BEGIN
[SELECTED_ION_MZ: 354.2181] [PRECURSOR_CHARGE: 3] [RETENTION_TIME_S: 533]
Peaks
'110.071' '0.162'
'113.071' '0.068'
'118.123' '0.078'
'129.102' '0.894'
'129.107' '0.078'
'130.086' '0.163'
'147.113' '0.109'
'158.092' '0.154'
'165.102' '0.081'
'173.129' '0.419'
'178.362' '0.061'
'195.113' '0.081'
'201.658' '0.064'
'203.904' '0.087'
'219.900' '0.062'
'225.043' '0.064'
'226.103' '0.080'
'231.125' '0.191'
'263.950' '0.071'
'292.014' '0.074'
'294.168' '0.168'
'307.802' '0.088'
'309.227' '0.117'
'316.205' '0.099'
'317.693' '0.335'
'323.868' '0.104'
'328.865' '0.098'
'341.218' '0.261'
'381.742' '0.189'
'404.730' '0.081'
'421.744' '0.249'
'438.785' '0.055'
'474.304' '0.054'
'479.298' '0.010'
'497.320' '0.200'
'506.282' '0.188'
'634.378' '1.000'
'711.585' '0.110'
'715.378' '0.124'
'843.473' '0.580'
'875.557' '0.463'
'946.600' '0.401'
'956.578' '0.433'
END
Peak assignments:
147.113: y1
341.218: y3
497.320: y4
634.378: y5
317.693: y5^2
381.742: y6^2
875.557: y7
946.600: y8
316.205: y8^3
129.102: y1-H2O
130.086: y1-NH3
158.092: a2
195.113: int(PP)
294.168: int(HR)
110.071: immonium H
Hits:
1. NALKHRPPK, probability 99%
Theoretical neutral mass: 1059.6301 Da
Explained intensity: 55%
Bonds covered: 7 of 8
From protein: Pre-mRNA-processing-splicing factor 8 (PRPF8, Q6P2Q9)
Residues whose order the peaks leave open: none

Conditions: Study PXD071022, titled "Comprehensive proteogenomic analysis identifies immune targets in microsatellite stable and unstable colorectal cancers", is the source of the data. The sample under study is from Homo sapiens. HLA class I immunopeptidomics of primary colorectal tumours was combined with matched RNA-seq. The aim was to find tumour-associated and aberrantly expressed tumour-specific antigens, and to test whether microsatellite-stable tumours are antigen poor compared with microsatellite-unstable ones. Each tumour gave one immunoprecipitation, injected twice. A protease was not used on the sample before the peptides were measured. The data come from Orbitrap Ascend.